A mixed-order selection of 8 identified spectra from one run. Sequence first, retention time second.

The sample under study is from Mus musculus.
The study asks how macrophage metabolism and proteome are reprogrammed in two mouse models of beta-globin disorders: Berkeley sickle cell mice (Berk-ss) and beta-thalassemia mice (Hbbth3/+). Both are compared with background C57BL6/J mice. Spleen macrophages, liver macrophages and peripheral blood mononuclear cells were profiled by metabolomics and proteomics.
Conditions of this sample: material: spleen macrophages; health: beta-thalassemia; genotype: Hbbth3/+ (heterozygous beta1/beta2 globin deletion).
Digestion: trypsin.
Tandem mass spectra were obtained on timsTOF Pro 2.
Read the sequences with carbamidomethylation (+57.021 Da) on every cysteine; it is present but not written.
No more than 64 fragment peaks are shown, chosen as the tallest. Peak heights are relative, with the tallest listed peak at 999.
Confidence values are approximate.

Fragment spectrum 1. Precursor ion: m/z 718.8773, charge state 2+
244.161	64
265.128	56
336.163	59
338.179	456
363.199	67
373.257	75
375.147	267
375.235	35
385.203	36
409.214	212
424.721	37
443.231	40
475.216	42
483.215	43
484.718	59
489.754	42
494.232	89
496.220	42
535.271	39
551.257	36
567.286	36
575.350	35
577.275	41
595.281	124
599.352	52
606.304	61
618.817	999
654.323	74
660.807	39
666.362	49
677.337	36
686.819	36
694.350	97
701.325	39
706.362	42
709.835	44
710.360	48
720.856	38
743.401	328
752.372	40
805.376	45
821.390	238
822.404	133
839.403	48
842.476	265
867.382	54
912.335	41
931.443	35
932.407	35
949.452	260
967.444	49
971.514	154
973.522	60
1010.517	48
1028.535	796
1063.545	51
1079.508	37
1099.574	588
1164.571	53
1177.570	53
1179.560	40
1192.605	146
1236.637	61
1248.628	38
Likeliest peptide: TVHAGEVGSPEVVR
Posterior probability: 0.99
Peaks accounted for: 373.257 (y3); 599.352 (y5); 743.401 (y7); 842.476 (y8); 971.514 (y9); 1028.535 (y10); 1099.574 (y11); 1236.637 (y12); 618.817 (y12(2+)); 338.179 (b3); 409.214 (b4); 595.281 (b6); 694.350 (b7); 363.199 (y7-H2O(2+)); 1010.517 (y10-H2O); 577.275 (b6-H2O); 567.286 (a6); 710.360 (parent-NH3(2+))
RT: 13.5 min

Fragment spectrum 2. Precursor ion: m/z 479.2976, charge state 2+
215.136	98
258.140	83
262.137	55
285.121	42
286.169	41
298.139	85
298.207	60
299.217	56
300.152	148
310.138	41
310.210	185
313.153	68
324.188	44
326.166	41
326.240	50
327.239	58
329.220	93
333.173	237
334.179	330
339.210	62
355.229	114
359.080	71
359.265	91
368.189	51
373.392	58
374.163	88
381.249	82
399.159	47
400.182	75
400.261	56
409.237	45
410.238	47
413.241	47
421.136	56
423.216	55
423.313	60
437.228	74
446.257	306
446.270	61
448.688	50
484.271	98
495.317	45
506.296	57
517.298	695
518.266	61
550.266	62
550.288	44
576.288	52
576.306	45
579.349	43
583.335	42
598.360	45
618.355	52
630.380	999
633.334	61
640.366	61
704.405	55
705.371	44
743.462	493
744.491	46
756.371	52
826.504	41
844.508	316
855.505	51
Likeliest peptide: LTILALGEK
Posterior probability: 0.99
Peaks accounted for: 333.173 (y3); 446.257 (y4); 517.298 (y5); 630.380 (y6); 743.462 (y7); 844.508 (y8); 215.136 (b2); 258.140 (y2-H2O); 826.504 (y8-H2O); 310.210 (b3-H2O); 300.152 (int(LGE)); 355.229 (int(LALG))
RT: 29.7 min

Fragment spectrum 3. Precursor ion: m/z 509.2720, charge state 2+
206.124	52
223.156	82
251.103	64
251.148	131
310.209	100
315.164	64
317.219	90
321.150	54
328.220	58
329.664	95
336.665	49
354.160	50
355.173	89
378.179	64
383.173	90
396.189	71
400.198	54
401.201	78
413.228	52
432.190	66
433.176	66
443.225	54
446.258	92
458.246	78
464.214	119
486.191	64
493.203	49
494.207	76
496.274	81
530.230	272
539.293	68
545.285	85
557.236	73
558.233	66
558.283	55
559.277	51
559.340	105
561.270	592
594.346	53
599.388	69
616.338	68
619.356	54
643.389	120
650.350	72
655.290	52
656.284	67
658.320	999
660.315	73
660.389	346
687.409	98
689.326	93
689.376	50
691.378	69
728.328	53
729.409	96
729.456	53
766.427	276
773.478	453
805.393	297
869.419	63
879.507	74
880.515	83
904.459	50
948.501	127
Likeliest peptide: LVFPPGMEK
Posterior probability: 0.99
Peaks accounted for: 464.214 (y4); 561.270 (y5); 658.320 (y6); 329.664 (y6(2+)); 805.393 (y7); 904.459 (y8); 321.150 (y6-NH3(2+)); 383.173 (int(PPGM))
RT: 26.0 min

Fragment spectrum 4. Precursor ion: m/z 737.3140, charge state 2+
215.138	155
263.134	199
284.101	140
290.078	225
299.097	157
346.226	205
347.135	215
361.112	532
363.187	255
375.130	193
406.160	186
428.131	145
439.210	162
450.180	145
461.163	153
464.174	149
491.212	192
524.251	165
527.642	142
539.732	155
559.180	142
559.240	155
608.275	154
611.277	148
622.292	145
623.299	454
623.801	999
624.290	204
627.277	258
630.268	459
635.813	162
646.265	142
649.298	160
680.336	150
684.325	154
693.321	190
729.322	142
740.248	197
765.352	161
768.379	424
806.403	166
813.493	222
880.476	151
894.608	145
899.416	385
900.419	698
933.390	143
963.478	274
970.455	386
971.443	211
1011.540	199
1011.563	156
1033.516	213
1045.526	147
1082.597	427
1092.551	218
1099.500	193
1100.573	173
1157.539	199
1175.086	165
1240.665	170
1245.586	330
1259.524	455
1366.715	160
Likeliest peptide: DVCEAMEYLESK
Posterior probability: 0.99
Peaks accounted for: 363.187 (y3); 768.379 (y6); 899.416 (y7); 970.455 (y8); 1099.500 (y9); 1259.524 (y10); 630.268 (y10(2+)); 375.130 (b3); 347.135 (a3)
RT: 33.1 min

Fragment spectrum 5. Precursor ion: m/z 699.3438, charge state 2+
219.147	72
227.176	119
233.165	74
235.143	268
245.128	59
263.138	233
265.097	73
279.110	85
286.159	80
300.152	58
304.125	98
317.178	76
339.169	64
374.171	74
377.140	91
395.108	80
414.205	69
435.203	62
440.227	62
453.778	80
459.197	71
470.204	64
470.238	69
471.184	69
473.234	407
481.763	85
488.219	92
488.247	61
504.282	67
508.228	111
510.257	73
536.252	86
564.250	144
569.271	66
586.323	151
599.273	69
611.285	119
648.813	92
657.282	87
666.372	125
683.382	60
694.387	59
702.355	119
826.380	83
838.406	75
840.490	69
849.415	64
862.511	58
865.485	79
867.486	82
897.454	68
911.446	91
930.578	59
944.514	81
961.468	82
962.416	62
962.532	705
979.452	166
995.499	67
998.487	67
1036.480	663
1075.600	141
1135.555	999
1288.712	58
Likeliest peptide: YVVGMFDLYYK
Posterior probability: 0.99
Peaks accounted for: 473.234 (y3); 586.323 (y4); 979.452 (y7); 1036.480 (y8); 1135.555 (y9); 263.138 (b2); 962.416 (y7-NH3); 245.128 (b2-H2O); 235.143 (a2); 435.203 (int(VGMF))
RT: 38.4 min

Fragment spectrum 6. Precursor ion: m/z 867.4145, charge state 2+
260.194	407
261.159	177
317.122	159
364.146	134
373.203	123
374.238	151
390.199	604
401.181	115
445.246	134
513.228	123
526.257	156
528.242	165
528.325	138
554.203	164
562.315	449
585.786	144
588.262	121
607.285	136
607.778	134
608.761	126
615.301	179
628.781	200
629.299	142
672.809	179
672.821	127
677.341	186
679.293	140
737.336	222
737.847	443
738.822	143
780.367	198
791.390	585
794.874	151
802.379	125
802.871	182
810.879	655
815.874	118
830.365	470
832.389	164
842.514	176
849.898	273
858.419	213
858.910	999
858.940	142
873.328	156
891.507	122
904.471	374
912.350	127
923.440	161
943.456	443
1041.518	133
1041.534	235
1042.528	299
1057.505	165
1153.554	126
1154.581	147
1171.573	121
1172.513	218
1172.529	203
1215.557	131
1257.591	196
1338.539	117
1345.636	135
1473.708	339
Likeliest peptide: LFESSEHINDTSNLK
Posterior probability: 0.99
Peaks accounted for: 260.194 (y2); 374.238 (y3); 562.315 (y5); 677.341 (y6); 791.390 (y7); 904.471 (y8); 1041.534 (y9); 585.786 (y10(2+)); 1257.591 (y11); 629.299 (y11(2+)); 672.821 (y12(2+)); 1473.708 (y13); 737.336 (y13(2+)); 810.879 (y14(2+)); 261.159 (b2); 390.199 (b3); 830.365 (b7); 943.456 (b8); 1057.505 (b9); 1172.529 (b10); 1153.554 (y10-NH3); 802.379 (y14-NH3(2+)); 628.781 (b11-NH3(2+)); 858.419 (parent-H2O(2+)); 858.910 (parent-NH3(2+)); 364.146 (int(FES))
RT: 18.2 min

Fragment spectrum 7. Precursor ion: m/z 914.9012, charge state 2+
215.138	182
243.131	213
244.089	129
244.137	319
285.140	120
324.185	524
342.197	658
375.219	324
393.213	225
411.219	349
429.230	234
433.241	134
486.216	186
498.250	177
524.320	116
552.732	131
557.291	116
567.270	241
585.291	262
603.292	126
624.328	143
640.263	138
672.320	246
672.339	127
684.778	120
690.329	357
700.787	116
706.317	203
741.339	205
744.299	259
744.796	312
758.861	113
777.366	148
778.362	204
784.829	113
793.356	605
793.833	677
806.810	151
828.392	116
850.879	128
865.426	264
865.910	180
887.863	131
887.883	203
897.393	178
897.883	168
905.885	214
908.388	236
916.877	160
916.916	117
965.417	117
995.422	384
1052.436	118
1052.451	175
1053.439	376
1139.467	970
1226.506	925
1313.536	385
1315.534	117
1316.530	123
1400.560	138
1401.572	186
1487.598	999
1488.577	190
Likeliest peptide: ELVSSSSSGSDSDSEVEK
Posterior probability: 0.99
Peaks accounted for: 375.219 (y3); 706.317 (y6); 793.356 (y7); 908.388 (y8); 995.422 (y9); 1052.436 (y10); 1139.467 (y11); 1226.506 (y12); 1313.536 (y13); 1400.560 (y14); 700.787 (y14(2+)); 1487.598 (y15); 744.299 (y15(2+)); 793.833 (y16(2+)); 243.131 (b2); 342.197 (b3); 429.230 (b4); 603.292 (b6); 690.329 (b7); 777.366 (b8); 784.829 (y16-H2O(2+)); 324.185 (b3-H2O); 411.219 (b4-H2O); 498.250 (b5-H2O); 585.291 (b6-H2O); 672.320 (b7-H2O); 215.138 (a2); 905.885 (parent-H2O(2+)); 744.796 (y15(2+) iso1); 1401.572 (y14 iso1)
RT: 12.0 min

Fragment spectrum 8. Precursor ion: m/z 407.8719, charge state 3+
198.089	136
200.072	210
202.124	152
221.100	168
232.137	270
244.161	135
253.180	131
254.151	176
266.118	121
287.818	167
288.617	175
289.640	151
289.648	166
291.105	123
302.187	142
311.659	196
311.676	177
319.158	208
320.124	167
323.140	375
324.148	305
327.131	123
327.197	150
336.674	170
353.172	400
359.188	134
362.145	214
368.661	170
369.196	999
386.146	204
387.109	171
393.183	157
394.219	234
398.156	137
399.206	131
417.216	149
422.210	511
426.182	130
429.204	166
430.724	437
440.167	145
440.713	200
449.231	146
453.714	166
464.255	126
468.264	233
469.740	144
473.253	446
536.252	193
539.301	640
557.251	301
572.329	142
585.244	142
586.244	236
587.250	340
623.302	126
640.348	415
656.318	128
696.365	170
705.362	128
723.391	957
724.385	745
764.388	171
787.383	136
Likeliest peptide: SPLHM(+15.99)TAVHGR
Posterior probability: 0.99
Peaks accounted for: 232.137 (y2); 369.196 (y3); 468.264 (y4); 539.301 (y5); 640.348 (y6); 787.383 (y7); 311.676 (y6-H2O(2+)); 453.714 (y8-H2O(2+)); 320.124 (int(M(+15.99)TA)); 386.146 (int(HM(+15.99)T))
RT: 7.0 min